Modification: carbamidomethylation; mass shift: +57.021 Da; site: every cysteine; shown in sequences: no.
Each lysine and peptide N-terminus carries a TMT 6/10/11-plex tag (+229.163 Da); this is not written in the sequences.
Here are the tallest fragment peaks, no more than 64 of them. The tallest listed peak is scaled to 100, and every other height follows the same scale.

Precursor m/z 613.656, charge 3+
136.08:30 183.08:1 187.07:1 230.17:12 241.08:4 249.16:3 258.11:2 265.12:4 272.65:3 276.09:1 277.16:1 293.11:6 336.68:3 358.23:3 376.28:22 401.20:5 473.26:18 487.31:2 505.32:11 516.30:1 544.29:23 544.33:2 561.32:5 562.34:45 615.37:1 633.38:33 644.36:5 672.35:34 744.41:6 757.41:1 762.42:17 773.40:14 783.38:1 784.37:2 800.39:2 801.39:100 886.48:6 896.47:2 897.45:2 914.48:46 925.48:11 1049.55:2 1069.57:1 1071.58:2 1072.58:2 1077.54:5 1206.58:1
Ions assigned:
136.08: Imm-Y
187.07: internal DA
230.17: whole tag
249.16: internal LY-28
258.11: internal QE
265.12: internal YE-28
277.16: internal LY
293.11: internal YE
358.23: b1
376.28: y1
473.26: b2
487.31: y2-18
505.32: y2
516.30: a3
544.29: b3
544.33: y3-18
562.34: y3
615.37: y4-18
633.38: y4
644.36: a4
672.35: b4
744.41: y5-18
762.42: y5
773.40: a5
783.38: b5-18
784.37: b5-17
801.39: b5
886.48: a6
896.47: b6-18
897.45: b6-17
914.48: b6
925.48: y6
1049.55: a7
1077.54: b7
1206.58: b8
Best match: QDAQELYEAGEK
Confidence: very strong
Mods: only the fixed ones; Chemical formula: C74[13C]8H129N17[15N]2O28; Calculated mass: 1837.9464 Da; Matched intensity: 94%; Backbone bonds with an ion: 11 of 11; Neutral mass: 1837.946 Da

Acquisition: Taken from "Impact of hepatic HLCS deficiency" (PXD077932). The sample was taken from Mus musculus. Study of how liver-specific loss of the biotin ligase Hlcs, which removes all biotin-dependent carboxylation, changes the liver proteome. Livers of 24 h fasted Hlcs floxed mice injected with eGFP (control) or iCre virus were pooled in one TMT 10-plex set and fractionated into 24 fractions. The protein sample was treated with trypsin for digestion. Peptides were fragmented with HCD and the spectra were recorded on Orbitrap Fusion Lumos.